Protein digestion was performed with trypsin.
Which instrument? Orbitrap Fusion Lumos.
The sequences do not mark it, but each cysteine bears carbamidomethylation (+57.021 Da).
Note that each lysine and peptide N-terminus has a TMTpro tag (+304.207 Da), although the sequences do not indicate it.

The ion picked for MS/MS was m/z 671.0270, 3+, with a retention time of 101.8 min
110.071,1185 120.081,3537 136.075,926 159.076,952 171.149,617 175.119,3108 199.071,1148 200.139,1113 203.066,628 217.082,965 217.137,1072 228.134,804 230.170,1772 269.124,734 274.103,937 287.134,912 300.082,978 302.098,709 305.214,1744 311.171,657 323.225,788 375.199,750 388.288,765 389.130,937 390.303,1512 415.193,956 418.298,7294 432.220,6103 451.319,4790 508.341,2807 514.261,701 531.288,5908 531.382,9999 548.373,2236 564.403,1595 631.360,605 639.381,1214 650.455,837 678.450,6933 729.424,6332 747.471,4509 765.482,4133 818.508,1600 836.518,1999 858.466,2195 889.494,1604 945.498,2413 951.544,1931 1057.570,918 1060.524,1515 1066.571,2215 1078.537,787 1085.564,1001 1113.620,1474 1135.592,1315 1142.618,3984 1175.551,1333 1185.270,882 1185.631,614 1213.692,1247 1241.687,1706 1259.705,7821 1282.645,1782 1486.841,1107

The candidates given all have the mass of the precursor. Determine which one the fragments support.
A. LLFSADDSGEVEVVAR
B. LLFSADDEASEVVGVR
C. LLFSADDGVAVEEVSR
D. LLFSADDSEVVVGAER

D
The matched b and y ions number 12 for A, 11 for B, 11 for C and 17 for D.

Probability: 99%
Matched peaks:
175.119	y(1)+
375.199	y(3)+
432.220	y(4)+
531.288	y(5)+
729.424	y(7)+
858.466	y(8)+
945.498	y(9)+
1060.524	y(10)+
1175.551	y(11)+
418.298	b(1)+
531.382	b(2)+
678.450	b(3)+
765.482	b(4)+
836.518	b(5)+
951.544	b(6)+
1066.571	b(7)+
1282.645	b(9)+
287.134	y(2)-NH3+
415.193	y(4)-NH3+
514.261	y(5)-NH3+
747.471	b(4)-H2O+
818.508	b(5)-H2O+
1135.592	b(8)-H2O+
390.303	a(1)+
650.455	a(3)+
159.076	internal SA
199.071	internal SE-H2O
203.066	internal DS
217.082	internal SE
228.134	internal VGA
274.103	internal SAD
302.098	internal ADD
389.130	internal SADD
120.081	immonium F
305.214	tag ion